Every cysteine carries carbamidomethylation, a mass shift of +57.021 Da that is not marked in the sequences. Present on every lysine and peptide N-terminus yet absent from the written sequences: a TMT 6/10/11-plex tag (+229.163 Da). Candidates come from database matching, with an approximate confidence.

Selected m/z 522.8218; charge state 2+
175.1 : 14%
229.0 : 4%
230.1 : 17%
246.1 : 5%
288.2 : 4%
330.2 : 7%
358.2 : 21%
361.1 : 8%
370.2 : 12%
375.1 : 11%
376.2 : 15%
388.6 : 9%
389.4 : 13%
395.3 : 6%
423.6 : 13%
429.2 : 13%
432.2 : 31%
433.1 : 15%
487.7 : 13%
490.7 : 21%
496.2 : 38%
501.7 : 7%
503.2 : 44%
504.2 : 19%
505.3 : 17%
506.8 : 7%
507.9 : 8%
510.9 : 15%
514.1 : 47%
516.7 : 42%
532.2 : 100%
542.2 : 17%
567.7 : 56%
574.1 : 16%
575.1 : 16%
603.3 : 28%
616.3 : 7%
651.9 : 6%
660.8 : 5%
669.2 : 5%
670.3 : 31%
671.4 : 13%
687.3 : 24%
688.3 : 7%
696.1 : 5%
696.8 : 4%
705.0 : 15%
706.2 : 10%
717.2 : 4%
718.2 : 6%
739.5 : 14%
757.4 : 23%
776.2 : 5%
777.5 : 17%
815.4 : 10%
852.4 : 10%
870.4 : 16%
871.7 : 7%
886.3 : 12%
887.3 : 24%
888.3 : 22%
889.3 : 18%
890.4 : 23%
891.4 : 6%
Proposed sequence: QALQSLR [98%]
Modifications: only the fixed ones | Bond coverage: 6 of 6 | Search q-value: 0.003 | Precursor neutral mass: 1043.629 Da
Assignments: y1 175.1 | y2 288.2 | a1 330.2 | b1 358.2 | y3 375.1 | b2 429.2 | y4 503.2 | y4 iso1 504.2 | b3 542.2 | y5 616.3 | b4 670.3 | b4 iso1 671.4 | y6 687.3 | y6 iso1 688.3 | b5 757.4 | b6-H2O 852.4 | b6 870.4

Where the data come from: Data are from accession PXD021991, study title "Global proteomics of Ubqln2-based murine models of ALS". Species listed for the study: Homo sapiens and Mus musculus. Urea lysis, reduction/alkylation, methanol-chloroform precipitation, LysC/trypsin digestion, TMT10-plex labelling, basic-pH reversed-phase fractionation (12 fractions), nanoLC C18 with SPS-MS3 on an Orbitrap Fusion. Recorded for this sample: material: hippocampus; tmt channels: Ubqln2 knockout and wild type littermates mixed; method: TMT10-plex SPS-MS3, Orbitrap Fusion; fraction: 8. Protein digestion was performed with trypsin. Fragmentation: CID. Fragments were measured at unit resolution, so match them within 0.5 m/z.